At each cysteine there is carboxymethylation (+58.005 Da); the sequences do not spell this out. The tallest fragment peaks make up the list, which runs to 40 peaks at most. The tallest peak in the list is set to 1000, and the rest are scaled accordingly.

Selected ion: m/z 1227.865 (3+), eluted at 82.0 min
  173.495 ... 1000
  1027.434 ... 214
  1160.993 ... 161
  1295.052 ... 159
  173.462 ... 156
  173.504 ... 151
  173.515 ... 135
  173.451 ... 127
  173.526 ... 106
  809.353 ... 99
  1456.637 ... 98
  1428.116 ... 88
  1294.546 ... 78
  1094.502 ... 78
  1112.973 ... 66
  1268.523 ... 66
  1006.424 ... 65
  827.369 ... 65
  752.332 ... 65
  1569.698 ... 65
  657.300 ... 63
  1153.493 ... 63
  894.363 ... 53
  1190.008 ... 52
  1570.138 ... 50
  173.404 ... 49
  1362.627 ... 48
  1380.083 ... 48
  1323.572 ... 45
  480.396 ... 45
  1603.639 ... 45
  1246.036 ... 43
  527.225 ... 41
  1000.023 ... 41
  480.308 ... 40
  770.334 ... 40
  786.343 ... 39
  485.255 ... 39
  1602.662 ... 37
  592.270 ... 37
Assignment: GSQGSQGPAGPP[+15.9949]GPP[+15.9949]GP[+15.9949]PGP[+15.9949]PGPSGGGYDFGYEGDFYR 10%; GSQGSQGPAGP[+15.9949]PGPP[+15.9949]GPP[+15.9949]GP[+15.9949]PGPSGGGYDFGYEGDFYR 10%; GSQGSQGPAGP[+15.9949]PGPP[+15.9949]GP[+15.9949]PGPP[+15.9949]GPSGGGYDFGYEGDFYR 10%; something else 70%
These differ only in where the modification sits.
Assigned peaks under the best match:
  173.495 ... 1000 [unassigned]
  1027.434 ... 214 [y19 2+]
  1160.993 ... 161 [y22 2+]
  1295.052 ... 159 [y25 2+ isotope]
  173.462 ... 156 [unassigned]
  173.504 ... 151 [unassigned]
  173.515 ... 135 [unassigned]
  173.451 ... 127 [unassigned]
  173.526 ... 106 [unassigned]
  809.353 ... 99 [b10-H2O]
  1456.637 ... 98 [y29 2+]
  1428.116 ... 88 [y28 2+]
  1294.546 ... 78 [y25 2+]
  1094.502 ... 78 [b13]
  1112.973 ... 66 [unassigned]
  1268.523 ... 66 [y10]
  1006.424 ... 65 [y8]
  827.369 ... 65 [b10]
  752.332 ... 65 [b9-H2O]
  1569.698 ... 65 [unassigned]
  657.300 ... 63 [y5]
  1153.493 ... 63 [y9]
  894.363 ... 53 [unassigned]
  1190.008 ... 52 [unassigned]
  1570.138 ... 50 [unassigned]
  173.404 ... 49 [unassigned]
  1362.627 ... 48 [unassigned]
  1380.083 ... 48 [unassigned]
  1323.572 ... 45 [unassigned]
  480.396 ... 45 [unassigned]
  1603.639 ... 45 [unassigned]
  1246.036 ... 43 [y24 2+]
  527.225 ... 41 [b6-H2O]
  1000.023 ... 41 [unassigned]
  480.308 ... 40 [unassigned]
  770.334 ... 40 [b9]
  786.343 ... 39 [y6]
  485.255 ... 39 [y3]
  1602.662 ... 37 [y14]
  592.270 ... 37 [unassigned]

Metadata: Species sampled: Sus scrofa. Sample details: material: vocal fold; treatment: native (not decellularized). Peptides were produced with trypsin as the protease. Source instrument: Orbitrap Fusion.